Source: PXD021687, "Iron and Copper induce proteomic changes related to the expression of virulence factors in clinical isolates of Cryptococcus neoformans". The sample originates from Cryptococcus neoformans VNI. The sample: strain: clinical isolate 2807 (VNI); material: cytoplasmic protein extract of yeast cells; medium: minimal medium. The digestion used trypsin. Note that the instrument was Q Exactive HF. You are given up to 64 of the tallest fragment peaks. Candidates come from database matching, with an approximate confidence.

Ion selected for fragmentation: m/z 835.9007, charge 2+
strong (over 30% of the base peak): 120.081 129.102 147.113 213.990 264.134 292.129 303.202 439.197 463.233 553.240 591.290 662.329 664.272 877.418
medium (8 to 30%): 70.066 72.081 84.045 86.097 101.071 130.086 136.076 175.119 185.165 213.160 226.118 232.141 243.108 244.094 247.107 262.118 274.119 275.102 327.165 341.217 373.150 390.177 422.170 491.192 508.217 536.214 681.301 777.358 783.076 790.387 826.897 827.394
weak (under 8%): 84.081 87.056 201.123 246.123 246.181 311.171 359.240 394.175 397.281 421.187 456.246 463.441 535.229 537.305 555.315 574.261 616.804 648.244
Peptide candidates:
  QYFNQLSQAQC[+57.0215]GVK - 99%
Mods: carbamidomethylation on C11
Calculated monoisotopic mass: 1669.7882 Da
Explained intensity: 78%
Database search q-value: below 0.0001
Protein match: Trehalose synthase (CNAG_03113, J9VPC4)
Position in protein: 434-447
Organism: Cryptococcus neoformans
Measured neutral mass: 1669.787 Da
Assigned peaks: immonium V (72.081); immonium Q-NH3 (84.045); immonium K-NH3 (84.081); immonium L/I (86.097); immonium N (87.056); a1 (101.071); immonium F (120.081); y1-H2O (129.102); y1-NH3 (130.086); immonium Y (136.076); y1 (147.113); int. LS (201.123); int. NQ (243.108); y2 (246.181); int. FN (262.118); a2 (264.134); b2-H2O (274.119); b2-NH3 (275.102); b2 (292.129); y3 (303.202); int. FNQ (390.177); b3-H2O (421.187); b3-NH3 (422.170); b3 (439.197); y4 (463.233); b4-H2O (535.229); b4-NH3 (536.214); b4 (553.240); y5-NH3 (574.261); y5 (591.290); y11++ (616.804); y6 (662.329); b5-NH3 (664.272); b5 (681.301); b6-NH3 (777.358); y7 (790.387); precursor-H2O++ (826.897); precursor-NH3++ (827.394); y8 (877.418)